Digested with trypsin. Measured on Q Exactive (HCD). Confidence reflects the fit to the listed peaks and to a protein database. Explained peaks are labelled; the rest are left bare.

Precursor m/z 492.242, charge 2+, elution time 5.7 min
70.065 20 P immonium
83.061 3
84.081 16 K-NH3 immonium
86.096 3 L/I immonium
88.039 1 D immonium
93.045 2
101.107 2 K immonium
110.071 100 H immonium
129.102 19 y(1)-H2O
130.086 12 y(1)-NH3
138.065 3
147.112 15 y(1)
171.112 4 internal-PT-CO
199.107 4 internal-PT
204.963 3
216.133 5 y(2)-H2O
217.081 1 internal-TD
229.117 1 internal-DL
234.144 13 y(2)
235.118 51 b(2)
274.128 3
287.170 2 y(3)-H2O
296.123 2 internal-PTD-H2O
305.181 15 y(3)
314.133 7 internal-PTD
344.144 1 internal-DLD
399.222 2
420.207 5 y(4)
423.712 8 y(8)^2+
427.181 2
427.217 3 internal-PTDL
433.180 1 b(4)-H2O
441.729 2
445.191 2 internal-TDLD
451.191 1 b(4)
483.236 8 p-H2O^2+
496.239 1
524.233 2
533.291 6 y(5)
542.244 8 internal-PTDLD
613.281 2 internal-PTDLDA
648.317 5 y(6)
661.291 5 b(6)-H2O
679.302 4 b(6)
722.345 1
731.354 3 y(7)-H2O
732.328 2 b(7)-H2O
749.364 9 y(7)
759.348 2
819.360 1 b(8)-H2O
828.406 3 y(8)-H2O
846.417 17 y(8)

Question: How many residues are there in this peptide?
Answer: It has 9 residues.

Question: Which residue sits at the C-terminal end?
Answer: Lysine, i.e. K.

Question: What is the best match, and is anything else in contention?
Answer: HPTDLDASK
Assignment confidence: near certain, 99%

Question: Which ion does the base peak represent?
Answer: The ion observed at m/z 110.071 is H immonium. It represents the immonium ion of histidine.

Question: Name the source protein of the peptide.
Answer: Creatine kinase S-type, mitochondrial (Ckmt2, Q6P8J7), residues 141 to 149.

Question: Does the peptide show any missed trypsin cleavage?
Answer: The peptide contains none.

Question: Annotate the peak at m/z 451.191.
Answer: The annotation at m/z 451.191 is b(4), which stands for the first 4 residues (HPTD), charge 1+.